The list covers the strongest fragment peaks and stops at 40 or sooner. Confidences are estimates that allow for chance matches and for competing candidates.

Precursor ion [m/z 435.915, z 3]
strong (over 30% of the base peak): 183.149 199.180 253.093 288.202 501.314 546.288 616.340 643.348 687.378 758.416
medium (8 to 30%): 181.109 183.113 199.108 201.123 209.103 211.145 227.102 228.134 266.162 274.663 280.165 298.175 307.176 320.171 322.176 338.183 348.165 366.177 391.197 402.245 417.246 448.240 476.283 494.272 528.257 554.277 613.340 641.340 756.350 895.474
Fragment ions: 181.109 is int HA-CO, 183.113 is int LS-H2O, 183.149 is a2, 201.123 is int LS, 209.103 is int HA, 211.145 is b2, 228.134 is int VQ, 274.663 is b5 2+, 280.165 is b3-H2O, 298.175 is b3, 320.171 is int SLH-H2O, 338.183 is int SLH, 402.245 is y3, 448.240 is y8 2+, 501.314 is y4, 616.340 is y5, 687.378 is y6, 758.416 is y7, 895.474 is y8
Candidate: PLSLHAADVQVR 99%
Mods: none; Elemental formula: C57H96N18O17; Bonds covered: 8 of 11; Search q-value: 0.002; From protein: Uncharacterized protein (LMXM_14_0260, E9APL9)

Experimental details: The specimen is from Leishmania mexicana MHOM/GT/2001/U1103. Sample details: strain: MHOM/GT/2001/U1103 Cas9 T7; material: flagellar skeletons (axonemes) of promastigotes; genotype: parental (Cas9 T7); extract: detergent- and salt-insoluble flagellar skeleton fraction. Proteins were cut into peptides with trypsin. Measured on Q Exactive (HCD).